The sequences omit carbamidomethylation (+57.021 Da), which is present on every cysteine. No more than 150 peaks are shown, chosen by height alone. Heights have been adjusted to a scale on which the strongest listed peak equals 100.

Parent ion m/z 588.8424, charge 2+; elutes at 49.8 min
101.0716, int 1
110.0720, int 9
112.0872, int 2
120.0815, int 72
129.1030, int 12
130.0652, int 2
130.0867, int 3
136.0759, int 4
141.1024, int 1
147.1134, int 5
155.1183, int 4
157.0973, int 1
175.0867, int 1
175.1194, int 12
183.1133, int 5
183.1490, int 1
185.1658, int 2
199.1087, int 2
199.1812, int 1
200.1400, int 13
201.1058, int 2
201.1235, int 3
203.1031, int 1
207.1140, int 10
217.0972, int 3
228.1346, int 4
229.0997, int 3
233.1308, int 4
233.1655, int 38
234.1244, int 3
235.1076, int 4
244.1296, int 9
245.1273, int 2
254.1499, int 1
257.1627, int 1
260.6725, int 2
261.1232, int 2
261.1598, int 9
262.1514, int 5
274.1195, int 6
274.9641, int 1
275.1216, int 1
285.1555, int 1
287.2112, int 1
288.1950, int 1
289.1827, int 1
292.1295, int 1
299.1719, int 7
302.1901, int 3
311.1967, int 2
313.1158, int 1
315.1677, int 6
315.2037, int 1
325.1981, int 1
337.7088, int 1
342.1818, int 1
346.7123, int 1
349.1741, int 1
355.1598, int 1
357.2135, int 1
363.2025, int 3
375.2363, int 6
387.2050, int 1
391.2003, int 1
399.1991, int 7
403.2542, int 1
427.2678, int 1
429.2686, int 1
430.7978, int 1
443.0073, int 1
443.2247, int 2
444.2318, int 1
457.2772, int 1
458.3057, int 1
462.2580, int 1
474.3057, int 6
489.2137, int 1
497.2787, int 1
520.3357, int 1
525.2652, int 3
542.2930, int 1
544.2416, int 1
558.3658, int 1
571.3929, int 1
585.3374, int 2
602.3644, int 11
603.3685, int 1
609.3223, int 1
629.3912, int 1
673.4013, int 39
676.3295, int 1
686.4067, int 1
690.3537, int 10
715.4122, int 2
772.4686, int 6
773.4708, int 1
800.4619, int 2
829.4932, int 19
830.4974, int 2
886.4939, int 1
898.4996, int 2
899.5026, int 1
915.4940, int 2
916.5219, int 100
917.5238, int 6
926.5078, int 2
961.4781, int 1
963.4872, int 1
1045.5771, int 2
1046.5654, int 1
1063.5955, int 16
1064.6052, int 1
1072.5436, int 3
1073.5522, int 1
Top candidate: IFSGVAQVISR
ID confidence: confident
Chemical formula: C53H89N15O15 | Cleavages seen: 10 of 10 | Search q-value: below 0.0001 | From protein: Glutathione hydrolase proenzyme (ggt, A0A0B7GPJ9) | Residues: 493-503 | Precursor neutral mass: 1175.670 Da | Order not shown by the fragments: none
Peak identities: y1 (175.12), y2 (262.15), y3 (375.24), y4 (474.31), y5 (602.36), y6 (673.40), y7 (772.47), y8 (829.49), y9 (916.52), y10 (1063.60), b2 (261.16), y2-NH3 (245.13), y4-NH3 (457.28), y5-NH3 (585.34), y10-H2O (1045.58), y10-NH3 (1046.57), b4-H2O (387.21), b9-NH3 (898.50), a2 (233.17), int. GV-CO (129.10), int. GV (157.10), int. IS-H2O (183.11), int. QV-CO (200.14), int. IS (201.12), int. FS-CO (207.11), int. FS-H2O (217.10), int. QV (228.13), int. FS (235.11), int. SGV (244.13), int. FSG-H2O (274.12), int. FSG (292.13), int. VAQ (299.17), int. SGVA (315.17), int. FSGV (391.20), imm(Q) (101.07), imm(R-NH3) (112.09), imm(F) (120.08), int. FSG-H2O M+1 (275.12), y5 M+1 (603.37), y7 M+1 (773.47), y8 M+1 (830.50), b9-NH3 M+1 (899.50), y9 M+1 (917.52), y10 M+1 (1064.61)

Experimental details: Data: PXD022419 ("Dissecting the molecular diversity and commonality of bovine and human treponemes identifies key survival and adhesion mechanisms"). Conditions of this sample: material: cell pellet. The sample was digested using trypsin. For these measurements the instrument was Q Exactive.